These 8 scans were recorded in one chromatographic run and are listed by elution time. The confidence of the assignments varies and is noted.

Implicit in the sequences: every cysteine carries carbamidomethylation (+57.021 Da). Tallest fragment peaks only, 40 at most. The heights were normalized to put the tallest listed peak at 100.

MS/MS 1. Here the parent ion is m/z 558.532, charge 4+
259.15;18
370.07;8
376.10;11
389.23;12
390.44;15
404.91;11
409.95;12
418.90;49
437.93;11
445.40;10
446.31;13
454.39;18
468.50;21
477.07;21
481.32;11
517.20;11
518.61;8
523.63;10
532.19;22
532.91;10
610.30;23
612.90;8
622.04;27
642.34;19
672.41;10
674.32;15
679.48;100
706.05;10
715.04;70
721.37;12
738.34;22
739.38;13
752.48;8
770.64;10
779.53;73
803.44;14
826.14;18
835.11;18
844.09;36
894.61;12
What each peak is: 622.04: y10²⁺ | 679.48: y11²⁺ | 715.04: y12²⁺ | 779.53: y13²⁺ | 844.09: y14²⁺ | 389.23: b3 | 446.31: b4 | 674.32: b6 | 803.44: b7 | 437.93: b8²⁺
Match: KIM[+15.9949]GVEEADEEEEIPQLKK
Match confidence: 0.90
Other possibilities: nothing close

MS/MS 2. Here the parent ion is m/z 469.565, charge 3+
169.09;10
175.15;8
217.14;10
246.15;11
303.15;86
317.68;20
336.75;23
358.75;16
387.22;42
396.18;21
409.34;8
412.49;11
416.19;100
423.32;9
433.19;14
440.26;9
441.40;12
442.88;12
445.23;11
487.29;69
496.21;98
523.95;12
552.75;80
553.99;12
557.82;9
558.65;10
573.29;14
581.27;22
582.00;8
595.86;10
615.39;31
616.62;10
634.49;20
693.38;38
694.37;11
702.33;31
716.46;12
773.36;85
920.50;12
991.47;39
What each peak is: 615.39: y5 | 716.46: y6 | 358.75: y6²⁺ | 773.36: y7 | 387.22: y7²⁺ | 920.50: y8 | 581.27: y10²⁺ | 175.15: b2 | 246.15: b3 | 487.29: b5 | 634.49: b6 | 317.68: b6²⁺ | 445.23: b9²⁺
Match: SSAIQM[+15.9949]GTPELEK
Match confidence: 0.95
Other possibilities: nothing close

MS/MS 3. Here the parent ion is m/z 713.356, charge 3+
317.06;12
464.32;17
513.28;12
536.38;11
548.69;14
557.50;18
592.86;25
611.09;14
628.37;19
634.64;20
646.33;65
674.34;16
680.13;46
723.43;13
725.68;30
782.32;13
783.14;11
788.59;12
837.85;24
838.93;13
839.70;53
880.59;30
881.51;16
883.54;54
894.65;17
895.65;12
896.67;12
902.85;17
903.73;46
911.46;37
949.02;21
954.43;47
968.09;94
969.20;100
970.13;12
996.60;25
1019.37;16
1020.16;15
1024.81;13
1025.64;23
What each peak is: 317.06: y3 | 464.32: y4 | 723.43: y6 | 883.54: y7 | 954.43: y8 | 1025.64: y9 | 949.02: y17²⁺ | 557.50: b10²⁺ | 592.86: b11²⁺ | 628.37: b12²⁺ | 837.85: b15²⁺ | 968.09: b17²⁺ | 996.60: b18²⁺ | 548.69: y10²⁺ or b10-H2O²⁺ | 911.46: b16²⁺ or b8-H2O
Match: IQGQNKEMLAAACQMFLGK
Match confidence: 0.99
Other possibilities: nothing close

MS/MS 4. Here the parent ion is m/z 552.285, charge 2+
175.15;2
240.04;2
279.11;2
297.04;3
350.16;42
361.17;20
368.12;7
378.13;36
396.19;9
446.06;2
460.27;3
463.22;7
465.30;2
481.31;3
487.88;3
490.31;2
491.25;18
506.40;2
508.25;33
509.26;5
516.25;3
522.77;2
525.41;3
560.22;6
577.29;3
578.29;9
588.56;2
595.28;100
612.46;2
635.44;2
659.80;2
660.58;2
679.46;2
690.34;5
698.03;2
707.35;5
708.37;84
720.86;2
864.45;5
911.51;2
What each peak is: none
Match: no peptide assigned

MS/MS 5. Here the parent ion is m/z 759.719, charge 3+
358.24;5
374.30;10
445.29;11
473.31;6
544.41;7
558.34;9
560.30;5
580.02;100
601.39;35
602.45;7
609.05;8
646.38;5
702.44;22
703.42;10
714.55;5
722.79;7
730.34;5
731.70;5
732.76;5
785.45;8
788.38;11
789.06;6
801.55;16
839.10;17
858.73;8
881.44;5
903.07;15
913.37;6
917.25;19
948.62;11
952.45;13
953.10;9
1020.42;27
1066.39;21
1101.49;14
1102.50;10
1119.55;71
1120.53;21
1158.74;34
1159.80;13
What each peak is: 374.30: y3 | 445.29: y4 | 544.41: y5 | 601.39: y6 | 702.44: y7 | 801.55: y8 | 948.62: y9 | 1158.74: y11 | 580.02: y11²⁺ | 722.79: y14²⁺ | 646.38: b5 | 1020.42: b9 | 1119.55: b10 | 560.30: b10²⁺ | 609.05: b11²⁺ | 788.38: b14²⁺ | 839.10: b15²⁺ | 917.25: b17²⁺ | 952.45: b18²⁺ | 1066.39: b20²⁺ | 1101.49: b10-H2O | 858.73: b16-H2O²⁺ | 602.45: y6 13C | 703.42: y7 13C | 1102.50: b10-H2O 13C | 1120.53: b10 13C | 1159.80: y11 13C
Match: CENIETSEGVPLFVTGVAQVK
Match confidence: 0.99
Other possibilities: nothing close

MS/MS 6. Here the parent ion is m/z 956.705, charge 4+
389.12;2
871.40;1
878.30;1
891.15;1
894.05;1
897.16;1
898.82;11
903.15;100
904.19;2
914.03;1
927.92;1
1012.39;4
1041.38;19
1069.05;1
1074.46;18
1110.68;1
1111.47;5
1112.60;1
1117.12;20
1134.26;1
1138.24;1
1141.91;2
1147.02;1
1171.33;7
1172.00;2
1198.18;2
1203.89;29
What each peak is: none
Match: unknown

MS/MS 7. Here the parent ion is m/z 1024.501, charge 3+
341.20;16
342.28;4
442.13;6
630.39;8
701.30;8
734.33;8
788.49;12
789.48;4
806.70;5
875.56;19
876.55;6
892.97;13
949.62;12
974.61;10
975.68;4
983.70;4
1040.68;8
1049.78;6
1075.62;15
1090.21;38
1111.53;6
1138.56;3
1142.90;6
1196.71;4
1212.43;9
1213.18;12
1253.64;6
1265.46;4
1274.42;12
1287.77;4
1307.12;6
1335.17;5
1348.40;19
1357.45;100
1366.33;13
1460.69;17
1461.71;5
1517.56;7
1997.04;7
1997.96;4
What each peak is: none
Match: not identified

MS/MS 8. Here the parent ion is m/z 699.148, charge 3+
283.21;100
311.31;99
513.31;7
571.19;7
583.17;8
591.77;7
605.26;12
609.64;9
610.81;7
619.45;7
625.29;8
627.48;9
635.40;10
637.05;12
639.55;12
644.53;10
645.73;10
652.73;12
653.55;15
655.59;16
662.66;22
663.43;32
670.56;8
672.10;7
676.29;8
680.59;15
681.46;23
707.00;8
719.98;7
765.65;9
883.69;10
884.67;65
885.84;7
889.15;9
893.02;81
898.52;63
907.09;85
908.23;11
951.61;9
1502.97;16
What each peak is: none
Match: no reliable match

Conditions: Organisms in this study: Mus musculus and Rattus norvegicus. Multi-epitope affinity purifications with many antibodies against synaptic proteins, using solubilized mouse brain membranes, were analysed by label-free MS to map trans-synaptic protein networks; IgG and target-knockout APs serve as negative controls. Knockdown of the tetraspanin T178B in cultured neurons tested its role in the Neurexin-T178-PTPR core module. Conditions of this sample: material: brain membrane fraction; treatment: affinity purification with anti-TAFA2; method: Orbitrap Elite, CID top10. Protein digestion was performed with trypsin. Dissociation method: CID. Low-resolution MS/MS; allow 0.5 m/z on fragment masses.